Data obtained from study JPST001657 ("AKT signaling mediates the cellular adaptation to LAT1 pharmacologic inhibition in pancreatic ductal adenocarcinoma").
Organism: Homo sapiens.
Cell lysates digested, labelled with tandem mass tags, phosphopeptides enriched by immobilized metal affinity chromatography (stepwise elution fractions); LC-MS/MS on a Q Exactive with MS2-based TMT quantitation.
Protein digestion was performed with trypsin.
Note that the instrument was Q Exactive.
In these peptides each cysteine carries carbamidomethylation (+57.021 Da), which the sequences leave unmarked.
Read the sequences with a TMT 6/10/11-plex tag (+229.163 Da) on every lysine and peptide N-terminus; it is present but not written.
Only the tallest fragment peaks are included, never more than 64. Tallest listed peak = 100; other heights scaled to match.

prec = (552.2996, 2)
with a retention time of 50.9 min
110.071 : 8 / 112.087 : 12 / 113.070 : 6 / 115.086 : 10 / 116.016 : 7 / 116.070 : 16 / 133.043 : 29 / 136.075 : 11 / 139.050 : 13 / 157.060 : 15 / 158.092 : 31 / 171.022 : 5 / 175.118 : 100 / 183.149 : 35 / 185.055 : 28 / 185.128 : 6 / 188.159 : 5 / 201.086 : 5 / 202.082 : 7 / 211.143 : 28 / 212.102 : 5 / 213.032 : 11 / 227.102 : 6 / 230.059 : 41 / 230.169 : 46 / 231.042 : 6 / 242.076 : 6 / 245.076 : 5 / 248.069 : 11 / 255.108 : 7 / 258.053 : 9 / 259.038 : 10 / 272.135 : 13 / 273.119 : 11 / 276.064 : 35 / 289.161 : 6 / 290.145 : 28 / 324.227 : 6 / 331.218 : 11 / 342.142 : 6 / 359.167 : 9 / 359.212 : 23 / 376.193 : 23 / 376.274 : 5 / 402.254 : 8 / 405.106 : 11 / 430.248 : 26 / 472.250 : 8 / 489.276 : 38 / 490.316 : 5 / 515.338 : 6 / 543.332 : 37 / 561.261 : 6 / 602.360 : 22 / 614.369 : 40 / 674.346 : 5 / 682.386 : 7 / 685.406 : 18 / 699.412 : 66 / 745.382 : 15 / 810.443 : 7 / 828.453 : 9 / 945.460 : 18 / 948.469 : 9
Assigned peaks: 175.118: y1+ +R, 290.145: y2+ +D, 561.261: y5+ +AAE, 674.346: y6+ +L, 745.382: y7+ +A, 359.212: b1+ +E, 430.248: b2+ +A, 543.332: b3+ +L, 614.369: b4+ +A, 685.406: b5+ +A, 158.092: y1-NH3+, 272.135: y2-H2O+, 273.119: y2-NH3+, 331.218: a1+, 402.254: a2+, 515.338: a3+, 112.087: immonium R-NH3, 230.169: cleaved tag
Candidate sequences:
1. EALAAEDR: firm, 99%
Formula: C43[13C]4H79N12[15N]O17; Bonds covered: 7 of 7; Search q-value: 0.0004; Source protein: Thyroid receptor-interacting protein 11 (TRIP11, Q15643); Location: 1598-1605; Observed mass: 1102.585 Da